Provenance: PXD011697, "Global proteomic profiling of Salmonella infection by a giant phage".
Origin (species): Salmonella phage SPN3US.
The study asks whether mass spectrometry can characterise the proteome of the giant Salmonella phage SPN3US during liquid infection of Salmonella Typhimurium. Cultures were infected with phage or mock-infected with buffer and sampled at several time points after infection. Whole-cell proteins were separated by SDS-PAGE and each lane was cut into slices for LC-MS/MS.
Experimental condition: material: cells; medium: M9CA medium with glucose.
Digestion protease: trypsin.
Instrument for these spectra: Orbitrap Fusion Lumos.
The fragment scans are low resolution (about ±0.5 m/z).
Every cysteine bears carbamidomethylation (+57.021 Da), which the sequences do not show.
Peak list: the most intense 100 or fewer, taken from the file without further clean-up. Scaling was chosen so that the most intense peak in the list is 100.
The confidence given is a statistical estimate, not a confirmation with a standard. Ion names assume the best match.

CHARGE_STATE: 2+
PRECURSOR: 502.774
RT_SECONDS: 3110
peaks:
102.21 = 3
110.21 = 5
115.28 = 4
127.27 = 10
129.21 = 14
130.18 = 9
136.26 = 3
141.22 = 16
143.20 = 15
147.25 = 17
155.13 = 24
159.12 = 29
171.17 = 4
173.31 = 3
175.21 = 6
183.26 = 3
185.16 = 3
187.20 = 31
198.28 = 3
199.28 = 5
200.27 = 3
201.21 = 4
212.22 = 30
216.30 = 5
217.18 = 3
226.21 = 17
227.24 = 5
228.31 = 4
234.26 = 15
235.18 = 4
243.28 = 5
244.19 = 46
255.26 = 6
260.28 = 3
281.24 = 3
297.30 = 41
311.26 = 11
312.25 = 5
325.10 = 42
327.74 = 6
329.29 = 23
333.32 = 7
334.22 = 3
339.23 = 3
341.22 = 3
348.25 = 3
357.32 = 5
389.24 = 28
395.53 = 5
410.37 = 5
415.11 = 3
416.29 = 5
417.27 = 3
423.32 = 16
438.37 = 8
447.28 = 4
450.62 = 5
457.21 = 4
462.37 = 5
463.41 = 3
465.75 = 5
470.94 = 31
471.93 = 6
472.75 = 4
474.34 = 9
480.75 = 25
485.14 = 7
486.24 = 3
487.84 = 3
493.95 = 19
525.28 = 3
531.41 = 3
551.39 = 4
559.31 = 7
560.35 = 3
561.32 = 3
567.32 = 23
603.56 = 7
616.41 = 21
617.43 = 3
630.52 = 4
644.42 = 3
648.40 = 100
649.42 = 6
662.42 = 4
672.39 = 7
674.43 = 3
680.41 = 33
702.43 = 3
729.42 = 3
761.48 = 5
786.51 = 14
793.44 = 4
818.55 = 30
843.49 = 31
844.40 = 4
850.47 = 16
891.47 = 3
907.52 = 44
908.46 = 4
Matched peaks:
| m/z | ion |
|---|---|
| 147.25 | y1 +K |
| 260.28 | y2 +I |
| 423.32 | y3 +Y |
| 551.39 | y4 +Q |
| 648.40 | y5 +P |
| 325.10 | y5++ |
| 761.48 | y6 +L |
| 818.55 | y7 +G |
| 474.34 | y8++ +E |
| 187.20 | b2 +GE |
| 244.19 | b3 +G |
| 357.32 | b4 +L |
| 129.21 | y1-H2O |
| 243.28 | y2-NH3 |
| 226.21 | b3-H2O |
| 339.23 | b4-H2O |
| 159.12 | a2 |
| 329.29 | a4 |
| 493.95 | p-H2O++ |
| 649.42 | y5 iso1 |
Putative IDs:
- GEGLPQYIK | 0.99
Modified residues: none; Molecular formula: C46H73N11O14; Share of listed intensity explained: 38%; Bond coverage: 8 of 8; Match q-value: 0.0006; Neutral mass: 1003.533 Da